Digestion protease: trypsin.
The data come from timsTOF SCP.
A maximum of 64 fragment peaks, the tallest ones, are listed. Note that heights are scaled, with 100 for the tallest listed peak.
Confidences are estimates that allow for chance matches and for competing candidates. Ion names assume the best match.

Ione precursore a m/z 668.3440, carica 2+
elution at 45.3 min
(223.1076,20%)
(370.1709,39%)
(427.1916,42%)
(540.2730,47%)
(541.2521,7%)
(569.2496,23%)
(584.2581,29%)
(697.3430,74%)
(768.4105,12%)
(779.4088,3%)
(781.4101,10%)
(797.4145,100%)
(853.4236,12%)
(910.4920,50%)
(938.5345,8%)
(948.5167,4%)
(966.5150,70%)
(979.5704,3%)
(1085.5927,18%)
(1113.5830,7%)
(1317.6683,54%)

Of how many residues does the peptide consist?
Length: 12 residues.

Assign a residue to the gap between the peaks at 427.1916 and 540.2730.
That is a gap of 113.0814, so it matches leucine or isoleucine (L/I) (residue mass 113.0841).

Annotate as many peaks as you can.
223.1076  y2 +GF
370.1709  y3 +F
427.1916  y4 +G
540.2730  y5 +L
584.2581  b5
697.3430  b6 +I
966.5150  b9 +VLG
1113.5830  b10 +F
948.5167  b9-H2O
569.2496  internal-PDENI

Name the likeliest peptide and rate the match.
KPDENIVLGFGF [high]

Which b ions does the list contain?
b5, b6, b9 and b10.

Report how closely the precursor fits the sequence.
-10.2 ppm, based on a calculated m/z of 668.3508.

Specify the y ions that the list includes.
y2, y3, y4 and y5.